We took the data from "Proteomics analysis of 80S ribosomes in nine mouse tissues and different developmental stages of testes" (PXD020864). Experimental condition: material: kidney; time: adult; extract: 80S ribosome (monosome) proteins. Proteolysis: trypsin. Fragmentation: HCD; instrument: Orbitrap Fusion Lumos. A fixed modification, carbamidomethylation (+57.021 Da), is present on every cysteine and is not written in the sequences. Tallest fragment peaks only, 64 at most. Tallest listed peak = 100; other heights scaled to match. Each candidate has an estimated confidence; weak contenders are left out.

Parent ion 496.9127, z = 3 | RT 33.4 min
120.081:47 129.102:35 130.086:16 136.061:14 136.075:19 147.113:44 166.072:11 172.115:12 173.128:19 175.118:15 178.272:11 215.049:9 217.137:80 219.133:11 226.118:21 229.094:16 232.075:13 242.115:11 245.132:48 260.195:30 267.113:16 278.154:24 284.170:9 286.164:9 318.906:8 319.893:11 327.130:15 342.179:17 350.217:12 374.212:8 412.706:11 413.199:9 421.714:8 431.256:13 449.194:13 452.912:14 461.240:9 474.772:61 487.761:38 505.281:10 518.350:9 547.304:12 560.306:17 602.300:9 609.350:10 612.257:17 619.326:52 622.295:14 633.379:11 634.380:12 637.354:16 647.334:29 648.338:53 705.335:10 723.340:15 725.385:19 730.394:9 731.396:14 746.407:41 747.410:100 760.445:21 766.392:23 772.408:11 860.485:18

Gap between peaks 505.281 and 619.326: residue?
That is a gap of 114.045, so it matches asparagine (N) (residue mass 114.043).

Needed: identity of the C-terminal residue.
K, lysine.

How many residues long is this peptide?
12 residues in total.

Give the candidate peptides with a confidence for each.
1) LQHENTFNNIMK | 99%

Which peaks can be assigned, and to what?
619.326: y5 | 120.081: Imm-F | 147.113: y1 | 129.102: y1-18 | 278.154: y2 | 766.392: y6 | 342.179: int. NNI | 130.086: y1-17 | 723.340: b6 | 622.295: b5 | 705.335: b6-18 | 505.281: y4 | 602.300: y5-17 | 374.212: y3-17